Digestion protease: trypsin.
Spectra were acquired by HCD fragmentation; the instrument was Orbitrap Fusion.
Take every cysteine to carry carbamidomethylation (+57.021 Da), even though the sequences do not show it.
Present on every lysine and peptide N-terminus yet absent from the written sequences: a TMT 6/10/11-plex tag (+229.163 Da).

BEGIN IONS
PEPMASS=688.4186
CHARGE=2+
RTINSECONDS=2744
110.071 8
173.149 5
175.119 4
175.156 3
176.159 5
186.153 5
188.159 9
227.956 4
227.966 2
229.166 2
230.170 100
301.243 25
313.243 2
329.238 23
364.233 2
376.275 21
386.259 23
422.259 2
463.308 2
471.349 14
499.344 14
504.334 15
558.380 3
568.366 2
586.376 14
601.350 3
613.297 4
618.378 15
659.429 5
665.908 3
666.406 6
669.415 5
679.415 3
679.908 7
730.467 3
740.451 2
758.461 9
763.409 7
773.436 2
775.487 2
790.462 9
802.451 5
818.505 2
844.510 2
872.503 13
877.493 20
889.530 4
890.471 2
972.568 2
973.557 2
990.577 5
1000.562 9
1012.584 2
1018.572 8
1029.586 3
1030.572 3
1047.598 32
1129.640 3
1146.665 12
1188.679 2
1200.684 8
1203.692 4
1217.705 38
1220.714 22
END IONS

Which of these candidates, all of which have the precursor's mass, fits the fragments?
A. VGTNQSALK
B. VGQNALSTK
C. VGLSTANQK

Result: C, VGLSTANQK. Count the b and y ions that match: 9 for A, 6 for B and 14 for C.

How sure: confident, 99%
Labelled peaks: y1 (376.28) | y2 (504.33) | y3 (618.38) | y5 (790.46) | y6 (877.49) | y7 (990.58) | y8 (1047.60) | b1 (329.24) | b2 (386.26) | b3 (499.34) | b4 (586.38) | b6 (758.46) | b7 (872.50) | b8 (1000.56) | y3-NH3 (601.35) | y5-NH3 (773.44) | y7-H2O (972.57) | y7-NH3 (973.56) | y8-H2O (1029.59) | y8-NH3 (1030.57) | b4-H2O (568.37) | b5-H2O (669.42) | b6-H2O (740.45) | a1 (301.24) | a3 (471.35) | a4 (558.38) | a6 (730.47) | a7 (844.51) | prec-H2O^2+ (679.42) | prec-NH3^2+ (679.91) | tag ion (230.17)